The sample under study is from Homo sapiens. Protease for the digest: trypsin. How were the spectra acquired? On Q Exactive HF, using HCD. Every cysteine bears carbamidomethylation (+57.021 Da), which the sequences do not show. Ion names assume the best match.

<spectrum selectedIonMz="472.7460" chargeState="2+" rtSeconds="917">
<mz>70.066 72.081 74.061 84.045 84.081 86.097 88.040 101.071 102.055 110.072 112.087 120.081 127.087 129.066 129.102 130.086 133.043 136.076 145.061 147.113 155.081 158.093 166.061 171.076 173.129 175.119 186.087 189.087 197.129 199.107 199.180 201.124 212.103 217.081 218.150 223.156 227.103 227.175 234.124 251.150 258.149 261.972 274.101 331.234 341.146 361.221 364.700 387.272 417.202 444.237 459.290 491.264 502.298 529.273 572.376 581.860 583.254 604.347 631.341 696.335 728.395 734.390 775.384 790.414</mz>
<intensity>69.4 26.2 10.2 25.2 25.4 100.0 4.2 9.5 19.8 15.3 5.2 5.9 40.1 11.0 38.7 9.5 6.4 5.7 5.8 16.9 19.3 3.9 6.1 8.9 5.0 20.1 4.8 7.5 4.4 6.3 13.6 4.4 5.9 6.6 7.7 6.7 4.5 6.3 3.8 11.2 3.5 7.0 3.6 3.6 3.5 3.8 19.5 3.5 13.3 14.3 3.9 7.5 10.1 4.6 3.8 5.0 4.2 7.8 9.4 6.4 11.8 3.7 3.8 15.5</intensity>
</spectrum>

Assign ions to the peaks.
147.113: y1 +K | 218.150: y2 +A | 331.234: y3 +L | 491.264: y4 +C | 604.347: y5 +L | 790.414: y7 +GE | 444.237: y8 2+ +P | 155.081: b2 +GP | 212.103: b3 +G | 341.146: b4 +E | 129.102: y1-H2O | 130.086: y1-NH3 | 201.124: y2-NH3 | 127.087: a2 | 70.066: Imm-P | 84.045: Imm-E-H2O | 84.081: Imm-K-NH3 | 86.097: Imm-L/I | 102.055: Imm-E | 133.043: Imm-C(cam)

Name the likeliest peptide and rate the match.
GPGELCLAK, 0.99